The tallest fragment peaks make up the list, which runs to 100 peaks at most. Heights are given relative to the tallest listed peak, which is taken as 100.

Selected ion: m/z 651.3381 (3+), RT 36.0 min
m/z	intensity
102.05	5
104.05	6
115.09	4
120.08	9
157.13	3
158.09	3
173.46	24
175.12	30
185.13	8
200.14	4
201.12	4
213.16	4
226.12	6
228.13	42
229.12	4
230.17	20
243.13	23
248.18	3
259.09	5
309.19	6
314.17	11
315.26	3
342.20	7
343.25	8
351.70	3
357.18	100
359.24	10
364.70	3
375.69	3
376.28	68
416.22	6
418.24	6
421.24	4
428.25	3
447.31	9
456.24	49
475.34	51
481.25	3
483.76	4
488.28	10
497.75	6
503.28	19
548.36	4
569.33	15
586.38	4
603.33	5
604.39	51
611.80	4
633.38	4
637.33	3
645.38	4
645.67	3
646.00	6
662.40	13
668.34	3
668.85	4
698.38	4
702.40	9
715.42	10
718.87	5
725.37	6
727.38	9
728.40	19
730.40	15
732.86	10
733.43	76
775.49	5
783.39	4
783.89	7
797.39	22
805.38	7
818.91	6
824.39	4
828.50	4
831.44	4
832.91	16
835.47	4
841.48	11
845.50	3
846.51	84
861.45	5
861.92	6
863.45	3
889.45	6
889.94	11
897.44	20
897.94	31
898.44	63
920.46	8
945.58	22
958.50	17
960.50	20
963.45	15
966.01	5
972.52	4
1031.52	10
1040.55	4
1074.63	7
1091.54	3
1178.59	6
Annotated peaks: -
Peptide call: not identified
Precursor neutral mass: 1950.992 Da

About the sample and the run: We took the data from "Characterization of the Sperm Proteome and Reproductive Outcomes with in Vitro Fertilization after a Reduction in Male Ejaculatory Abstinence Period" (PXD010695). Sample from Homo sapiens. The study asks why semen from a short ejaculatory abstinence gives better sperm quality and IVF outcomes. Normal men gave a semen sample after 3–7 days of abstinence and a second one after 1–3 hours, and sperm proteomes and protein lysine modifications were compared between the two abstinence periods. Experimental condition: material: sperm from semen; clinical group: normal. Proteolytic enzyme: trypsin. Instrument: Orbitrap Fusion, HCD.